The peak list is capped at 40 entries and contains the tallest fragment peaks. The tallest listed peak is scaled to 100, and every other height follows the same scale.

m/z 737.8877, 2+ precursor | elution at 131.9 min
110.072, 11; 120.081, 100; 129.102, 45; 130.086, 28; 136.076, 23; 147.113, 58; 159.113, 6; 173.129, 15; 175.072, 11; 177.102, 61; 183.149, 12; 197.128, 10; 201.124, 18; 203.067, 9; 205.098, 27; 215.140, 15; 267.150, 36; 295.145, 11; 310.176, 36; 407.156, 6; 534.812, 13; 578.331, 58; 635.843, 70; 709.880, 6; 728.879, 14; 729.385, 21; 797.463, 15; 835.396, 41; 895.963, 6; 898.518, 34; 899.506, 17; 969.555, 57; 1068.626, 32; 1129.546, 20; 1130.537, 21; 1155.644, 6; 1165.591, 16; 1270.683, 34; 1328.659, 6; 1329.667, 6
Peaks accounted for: 120.081 is Imm-F | 635.843 is y11++ | 177.102 is a2+ | 147.113 is y1+ | 578.331 is y10++ | 969.555 is y8+ | 129.102 is y1-H2O+ | 310.176 is y2+ | 1270.683 is y11+ | 898.518 is y7+ | 1068.626 is y9+ | 130.086 is y1-NH3+ | 205.098 is b2+ | 136.076 is Imm-Y | 729.385 is precursor-NH3++ | 1165.591 is b11+ | 797.463 is y6+ | 728.879 is precursor-H2O++ | 534.812 is y9++ | 175.072 is int. N[Deamidated]S-CO | 203.067 is int. N[Deamidated]S | 1155.644 is y10+ | 407.156 is b4+ | 1329.667 is b12+ iso1 | 1328.659 is b12+
Match: GFN[Deamidated]SVATARIFYK
Est. probability: 0.99
Could also be: none close
Mods: deamidation on N3 | Chemical formula: C69H103N17O19 | Theoretical neutral mass: 1473.7616 Da | Precursor mass error: -0.5 ppm | Intensity explained: 76% | Backbone bonds with an ion: 8 of 12 | Measured neutral mass: 1473.761 Da | Order not shown by the fragments: G1-F2, A8-F11

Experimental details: The origin of the sample is Homo sapiens. Protein cleavage by trypsin. Note that fragmentation was by HCD.